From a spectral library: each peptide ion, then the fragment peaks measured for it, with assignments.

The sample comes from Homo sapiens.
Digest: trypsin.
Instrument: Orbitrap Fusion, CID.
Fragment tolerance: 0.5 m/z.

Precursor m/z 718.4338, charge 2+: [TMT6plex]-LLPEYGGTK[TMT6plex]
230.18	97	?
315.23	90	a1
342.25	22	?
343.19	333	b1
344.19	19	?
376.21	37	y1
395.62	11	?
428.39	70	a2
456.26	400	b2
457.27	39	b2 M+1
477.34	20	y2
490.72	17	?
534.35	31	y3
547.15	16	?
591.24	82	y4
639.38	11	?
682.42	93	b4
683.45	12	b4 M+1
687.48	19	?
696.47	30	?
709.37	42	precursor-H2O++
754.52	163	y5
772.16	13	?
776.62	18	?
817.52	14	?
845.48	37	b5
883.35	28	y6
902.56	15	b6
962.47	29	y7-H2O
979.48	14	?
980.68	999	y7
1034.73	11	?
1060.58	16	b8
1093.70	195	y8
1206.74	39	?
1260.73	12	?
1277.74	76	?
1278.78	88	?
1279.74	44	?
1280.83	43	?
Assignment confidence: confident, 99%